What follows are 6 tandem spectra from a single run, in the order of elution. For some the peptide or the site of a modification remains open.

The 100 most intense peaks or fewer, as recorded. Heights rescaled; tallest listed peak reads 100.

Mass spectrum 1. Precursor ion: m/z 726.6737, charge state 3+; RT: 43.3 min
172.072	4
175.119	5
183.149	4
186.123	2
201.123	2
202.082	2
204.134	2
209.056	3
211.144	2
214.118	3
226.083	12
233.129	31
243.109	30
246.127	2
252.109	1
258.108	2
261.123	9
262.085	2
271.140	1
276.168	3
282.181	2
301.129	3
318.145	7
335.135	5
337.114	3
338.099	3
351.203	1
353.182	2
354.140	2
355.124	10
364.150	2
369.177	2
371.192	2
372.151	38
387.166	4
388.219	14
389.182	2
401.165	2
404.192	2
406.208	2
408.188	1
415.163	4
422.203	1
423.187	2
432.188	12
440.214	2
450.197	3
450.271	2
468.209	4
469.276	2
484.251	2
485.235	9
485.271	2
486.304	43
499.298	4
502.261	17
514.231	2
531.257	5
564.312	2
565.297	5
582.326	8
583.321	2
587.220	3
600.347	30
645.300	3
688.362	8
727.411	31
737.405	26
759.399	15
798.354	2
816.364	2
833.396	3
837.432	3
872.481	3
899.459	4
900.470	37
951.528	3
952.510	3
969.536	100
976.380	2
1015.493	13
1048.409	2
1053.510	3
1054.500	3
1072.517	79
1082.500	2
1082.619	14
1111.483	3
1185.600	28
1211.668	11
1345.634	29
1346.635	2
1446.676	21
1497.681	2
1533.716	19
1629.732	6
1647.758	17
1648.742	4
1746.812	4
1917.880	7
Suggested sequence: PYGNVNSTC(+57.02)IGDYHNPITR
Confidence: 0.99
Backbone bonds with an ion: 16 of 18 | Measured neutral mass: 2176.999 Da | Specificity: one end was not made by the enzyme
Explained peaks: 172.072: internal GN | 175.119: y1+ | 183.149: internal PI-CO | 186.123: y3-H2O++ | 202.082: internal NS | 211.144: internal PI | 214.118: internal NV | 233.129: a2+ | 252.109: internal HN | 261.123: b2+ | 262.085: internal TC(+57.02) | 271.140: internal GNV | 276.168: y2+ | 301.129: internal YH | 318.145: b3+ | 335.135: internal YGN | 404.192: a4+ | 415.163: b4-NH3+ | 432.188: b4+ | 469.276: y4-NH3+ | 486.304: y4+ | 514.231: b5-NH3+ | 531.257: b5+ | 583.321: y5-NH3+ | 600.347: y5+ | 645.300: b6+ | 737.405: y6+ | 900.470: y7+ | 976.380: b9-NH3+ | 1015.493: y8+ | 1054.500: y9-H2O+ | 1072.517: y9+ | 1185.600: y10+ | 1345.634: y11+ | 1346.635: y11+ 13C | 1446.676: y12+ | 1533.716: y13+ | 1629.732: y14-H2O+ | 1647.758: y14+ | 1746.812: y15+ | 1917.880: y17+

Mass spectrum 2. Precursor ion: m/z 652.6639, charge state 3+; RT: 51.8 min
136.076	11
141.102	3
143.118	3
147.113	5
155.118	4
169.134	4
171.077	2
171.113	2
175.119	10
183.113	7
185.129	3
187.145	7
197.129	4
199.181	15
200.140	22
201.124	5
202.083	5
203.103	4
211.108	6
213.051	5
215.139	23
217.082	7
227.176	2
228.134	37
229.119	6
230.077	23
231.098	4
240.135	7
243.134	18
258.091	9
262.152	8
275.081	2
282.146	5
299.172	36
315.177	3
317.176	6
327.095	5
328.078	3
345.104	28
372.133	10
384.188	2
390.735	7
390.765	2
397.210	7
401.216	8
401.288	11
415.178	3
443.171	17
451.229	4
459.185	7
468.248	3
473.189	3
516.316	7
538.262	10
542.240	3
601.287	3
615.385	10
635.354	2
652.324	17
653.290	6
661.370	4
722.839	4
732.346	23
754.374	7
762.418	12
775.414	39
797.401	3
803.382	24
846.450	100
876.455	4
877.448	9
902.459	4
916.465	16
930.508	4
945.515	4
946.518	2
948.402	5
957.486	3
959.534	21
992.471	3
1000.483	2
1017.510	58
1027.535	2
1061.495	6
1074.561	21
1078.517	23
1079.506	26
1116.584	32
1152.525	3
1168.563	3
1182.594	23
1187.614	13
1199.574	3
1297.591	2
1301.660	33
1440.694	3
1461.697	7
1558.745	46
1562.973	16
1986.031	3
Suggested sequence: NLAVPC(+57.02)NAVTLAH(+57.02)FESR
Confidence: 0.90
Backbone bonds with an ion: 14 of 16 | Measured neutral mass: 1954.970 Da
Explained peaks: 175.119: y1+ | 200.140: a2+ | 211.108: b2-NH3+ | 228.134: b2+ | 262.152: y2+ | 282.146: b3-NH3+ | 299.172: b3+ | 372.133: internal PC(+57.02)N | 443.171: internal PC(+57.02)NA | 538.262: y4+ | 542.240: internal AH(+57.02)FE | 722.839: y12-NH3++ | 732.346: y5+ | 803.382: y6+ | 916.465: y7+ | 1000.483: y8-NH3+ | 1017.510: y8+ | 1116.584: y9+ | 1187.614: y10+ | 1301.660: y11+ | 1461.697: y12+ | 1558.745: y13+

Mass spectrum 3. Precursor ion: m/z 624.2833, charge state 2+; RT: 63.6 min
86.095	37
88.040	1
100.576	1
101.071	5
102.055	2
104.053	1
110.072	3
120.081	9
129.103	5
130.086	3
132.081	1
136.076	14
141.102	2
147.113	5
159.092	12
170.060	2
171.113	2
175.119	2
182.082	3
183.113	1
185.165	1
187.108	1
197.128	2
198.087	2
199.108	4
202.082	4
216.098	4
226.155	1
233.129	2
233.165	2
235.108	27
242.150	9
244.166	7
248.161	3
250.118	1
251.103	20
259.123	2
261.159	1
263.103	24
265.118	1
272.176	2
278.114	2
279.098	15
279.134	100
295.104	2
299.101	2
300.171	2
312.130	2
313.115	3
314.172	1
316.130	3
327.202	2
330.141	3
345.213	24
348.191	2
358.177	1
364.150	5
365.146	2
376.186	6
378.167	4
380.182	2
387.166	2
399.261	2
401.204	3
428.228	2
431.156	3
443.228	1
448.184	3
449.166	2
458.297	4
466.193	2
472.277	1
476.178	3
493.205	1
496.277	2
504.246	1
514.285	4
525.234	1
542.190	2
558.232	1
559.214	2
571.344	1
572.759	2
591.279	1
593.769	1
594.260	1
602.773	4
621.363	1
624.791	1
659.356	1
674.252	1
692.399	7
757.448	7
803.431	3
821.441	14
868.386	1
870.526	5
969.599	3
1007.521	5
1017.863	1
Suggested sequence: DFIQSNYTPY
Confidence: 0.99
Backbone bonds with an ion: 7 of 9 | Measured neutral mass: 1246.552 Da | Specificity: one end was not made by the enzyme
Explained peaks: 86.095: immonium L/I | 88.040: a1+ | 101.071: immonium Q | 120.081: immonium F | 136.076: immonium Y | 171.113: internal TP-CO | 182.082: y1+ | 198.087: internal QS-H2O | 199.108: internal TP | 202.082: internal SN | 216.098: internal QS | 233.165: internal FI-CO | 235.108: a2+ | 242.150: internal IQ | 250.118: internal NY-CO | 261.159: internal FI | 263.103: b2+ | 265.118: internal YT | 278.114: internal NY | 279.134: y2+ | 312.130: internal QSN-H2O | 330.141: internal QSN | 348.191: a3+ | 358.177: b3-H2O+ | 365.146: internal SNY | 376.186: b3+ | 380.182: y3+ | 443.228: internal IQSN | 466.193: internal SNYT | 493.205: internal QSNY | 504.246: b4+ | 525.234: y4-H2O+ | 591.279: b5+ | 868.386: b7+

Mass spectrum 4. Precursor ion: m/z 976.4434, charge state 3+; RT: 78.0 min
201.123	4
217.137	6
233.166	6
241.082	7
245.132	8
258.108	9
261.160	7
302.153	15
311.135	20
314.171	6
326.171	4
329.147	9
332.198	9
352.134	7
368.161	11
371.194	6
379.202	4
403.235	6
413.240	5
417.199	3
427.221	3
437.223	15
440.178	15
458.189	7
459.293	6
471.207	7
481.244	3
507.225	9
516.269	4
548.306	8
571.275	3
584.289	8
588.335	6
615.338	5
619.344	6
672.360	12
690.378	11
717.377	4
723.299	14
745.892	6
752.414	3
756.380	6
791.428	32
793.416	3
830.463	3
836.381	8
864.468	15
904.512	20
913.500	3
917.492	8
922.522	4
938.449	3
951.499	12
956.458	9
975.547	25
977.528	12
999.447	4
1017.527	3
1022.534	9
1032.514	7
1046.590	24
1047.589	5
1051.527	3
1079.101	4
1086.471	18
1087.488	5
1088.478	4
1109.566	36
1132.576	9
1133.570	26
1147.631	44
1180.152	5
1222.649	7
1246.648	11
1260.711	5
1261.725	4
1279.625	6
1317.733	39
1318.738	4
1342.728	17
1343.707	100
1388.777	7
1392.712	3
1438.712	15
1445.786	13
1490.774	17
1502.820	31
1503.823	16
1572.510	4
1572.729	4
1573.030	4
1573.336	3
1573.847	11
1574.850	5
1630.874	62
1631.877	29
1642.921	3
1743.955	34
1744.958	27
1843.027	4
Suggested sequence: DLPEGQQDSNLGM(+15.99)YYISYLSEAC(+57.02)EK isolated at M+1
Confidence: 0.55
Also possible: DLPEGQQDSN(+0.98)LGM(+15.99)YYISYLSEAC(+57.02)EK, probability 0.05
The extra dalton could be deamidation or an isotope peak.
Measured neutral mass: 2926.308 Da (M+1 peak)
Explained peaks, assuming the first: 201.123: a2+ | 326.171: b3+ | 507.225: y4+ | 723.299: y6+ | 836.381: y7+ | 999.447: y8+ | 1086.471: y9+

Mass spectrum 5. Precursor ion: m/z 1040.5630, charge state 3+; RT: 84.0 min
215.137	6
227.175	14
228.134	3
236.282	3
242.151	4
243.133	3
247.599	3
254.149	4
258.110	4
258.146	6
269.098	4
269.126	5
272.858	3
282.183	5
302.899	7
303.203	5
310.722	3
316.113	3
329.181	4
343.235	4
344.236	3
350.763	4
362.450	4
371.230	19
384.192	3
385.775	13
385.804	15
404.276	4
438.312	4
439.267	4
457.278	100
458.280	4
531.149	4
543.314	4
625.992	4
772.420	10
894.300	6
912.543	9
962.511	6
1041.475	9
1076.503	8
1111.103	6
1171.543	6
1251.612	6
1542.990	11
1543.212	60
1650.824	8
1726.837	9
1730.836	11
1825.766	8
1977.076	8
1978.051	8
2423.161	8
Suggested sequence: ILSGITAENLETALEEGDVHLLQTIPGVGK isolated at M+2
Confidence: 0.55
Measured neutral mass: 3118.667 Da (M+2 peak)
Explained peaks: 227.175: b2+ | 254.149: internal PGV | 258.146: internal LSG | 303.203: y3+ | 316.113: internal EEG | 343.235: a4+ | 371.230: b4+ | 457.278: y5+ | 458.280: y5+ 13C | 912.543: y9+ | 1977.076: y19+

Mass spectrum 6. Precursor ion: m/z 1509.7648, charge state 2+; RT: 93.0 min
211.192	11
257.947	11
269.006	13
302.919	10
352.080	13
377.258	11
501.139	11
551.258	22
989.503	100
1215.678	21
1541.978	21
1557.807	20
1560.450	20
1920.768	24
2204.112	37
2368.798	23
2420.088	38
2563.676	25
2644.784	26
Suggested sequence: EKQEAIDYANANLLNDILPILDNFDR isolated at M+1
Confidence: 0.55
Measured neutral mass: 3017.515 Da (M+1 peak)
Explained peaks: 551.258: y4+ | 989.503: y8+ | 1215.678: y10+ | 1557.807: y13+ | 2204.112: y19+

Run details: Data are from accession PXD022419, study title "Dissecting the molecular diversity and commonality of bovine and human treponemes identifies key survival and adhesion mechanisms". Sample conditions: organism: Treponema phagedenis; material: cell pellet. Proteins were cut into peptides with trypsin. Instrument of acquisition: Q Exactive.